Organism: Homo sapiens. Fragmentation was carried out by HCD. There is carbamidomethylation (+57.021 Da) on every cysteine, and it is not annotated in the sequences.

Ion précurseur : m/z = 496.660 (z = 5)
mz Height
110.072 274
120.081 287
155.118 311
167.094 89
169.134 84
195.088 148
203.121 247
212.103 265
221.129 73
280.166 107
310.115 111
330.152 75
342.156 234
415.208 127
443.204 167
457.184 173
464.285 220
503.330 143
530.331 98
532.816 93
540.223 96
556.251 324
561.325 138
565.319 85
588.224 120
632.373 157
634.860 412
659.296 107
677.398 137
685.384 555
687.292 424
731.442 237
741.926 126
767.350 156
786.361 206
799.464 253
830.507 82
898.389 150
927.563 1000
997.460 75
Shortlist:
1. VMDGHFVPNITFGHPVVESLRK - good
Mods: none
Elemental formula: C113H175N31O30S
Calculated mass: 2478.2842 Da
Share of listed intensity explained: 75%
Bonds covered: 13 of 21
Peak annotations:
503.330	y4
632.373	y5
731.442	y6
830.507	y7
927.563	y8
464.285	y8^2
532.816	y9^2
561.325	y10^2
634.860	y11^2
685.384	y12^2
741.926	y13^2
565.319	y15^3
540.223	b5
687.292	b6
786.361	b7
997.460	b9
203.121	a2
659.296	a6
167.094	GH-CO internal
195.088	GH internal
212.103	PN internal
310.115	DGH internal
342.156	GHF internal
443.204	TFGH internal
457.184	DGHF internal
110.072	imm H
120.081	imm F